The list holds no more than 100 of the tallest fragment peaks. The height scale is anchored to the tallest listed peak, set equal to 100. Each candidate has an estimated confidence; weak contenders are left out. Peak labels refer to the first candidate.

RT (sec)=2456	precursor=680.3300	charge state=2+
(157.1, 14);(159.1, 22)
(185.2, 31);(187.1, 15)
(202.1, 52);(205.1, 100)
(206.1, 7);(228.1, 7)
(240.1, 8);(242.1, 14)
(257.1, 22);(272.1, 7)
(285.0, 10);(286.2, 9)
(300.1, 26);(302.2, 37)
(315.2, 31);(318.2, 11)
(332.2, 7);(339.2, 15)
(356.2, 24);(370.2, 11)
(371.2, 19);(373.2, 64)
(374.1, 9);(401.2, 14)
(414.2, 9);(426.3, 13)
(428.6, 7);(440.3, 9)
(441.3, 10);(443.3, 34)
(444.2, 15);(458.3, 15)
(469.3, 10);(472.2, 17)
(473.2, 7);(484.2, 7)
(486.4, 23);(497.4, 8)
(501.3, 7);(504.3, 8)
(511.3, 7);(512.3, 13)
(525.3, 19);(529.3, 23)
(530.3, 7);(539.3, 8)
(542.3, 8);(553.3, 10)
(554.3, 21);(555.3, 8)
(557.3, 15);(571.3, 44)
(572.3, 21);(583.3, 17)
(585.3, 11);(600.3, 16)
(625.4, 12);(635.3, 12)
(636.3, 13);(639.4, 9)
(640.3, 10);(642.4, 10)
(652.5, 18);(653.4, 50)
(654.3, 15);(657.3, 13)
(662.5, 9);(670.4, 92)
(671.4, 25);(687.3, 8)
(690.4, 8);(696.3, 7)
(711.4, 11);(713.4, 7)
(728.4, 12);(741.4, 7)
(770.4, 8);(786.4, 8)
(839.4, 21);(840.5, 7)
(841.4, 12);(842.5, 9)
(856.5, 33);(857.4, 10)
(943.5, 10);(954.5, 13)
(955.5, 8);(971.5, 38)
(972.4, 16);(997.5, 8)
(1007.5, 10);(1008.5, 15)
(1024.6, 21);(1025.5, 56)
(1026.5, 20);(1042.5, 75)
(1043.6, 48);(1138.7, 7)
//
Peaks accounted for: 159.1 (imm(W)), 185.2 (b2-NH3), 187.1 (y2-H2O), 202.1 (b2), 205.1 (y2), 315.2 (b3), 318.2 (y3), 426.3 (b4-NH3), 443.3 (b4), 504.3 (y5), 553.3 (b5-H2O), 554.3 (b5-NH3), 555.3 (b5-NH3 iso1), 571.3 (b5), 572.3 (b5 iso1), 642.4 (a6), 652.5 (b6-H2O), 653.4 (b6-NH3), 654.3 (b6-NH3 iso1), 670.4 (b6), 690.4 (y6), 839.4 (b7-NH3), 840.5 (b7-NH3 iso1), 856.5 (b7), 857.4 (b7 iso1), 954.5 (b8-NH3), 955.5 (b8-NH3 iso1), 971.5 (b8), 972.4 (b8 iso1), 1024.6 (b9-H2O), 1025.5 (b9-NH3), 1026.5 (b9-NH3 iso1), 1042.5 (b9), 1043.6 (b9 iso1), 1138.7 (b10-NH3)
Peptide call: SNIQQVWDAIAD [0.99]
Chemical formula: C59H90N16O21
Error: -0.9 ppm
Matched intensity: 54%
Stretches of unproven order: S1-N2, A11-D12

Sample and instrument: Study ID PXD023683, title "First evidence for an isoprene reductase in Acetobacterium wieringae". The sample: organism: enrichment culture (Acetobacterium wieringae and Comamonas sp.); material: cells; medium: H2/bicarbonate minimal medium; treatment: no isoprene; time: 10 days. Digestion: trypsin. Data were collected with HCD fragmentation on Orbitrap Fusion Lumos. Expect fragment mass errors of up to 0.5 m/z.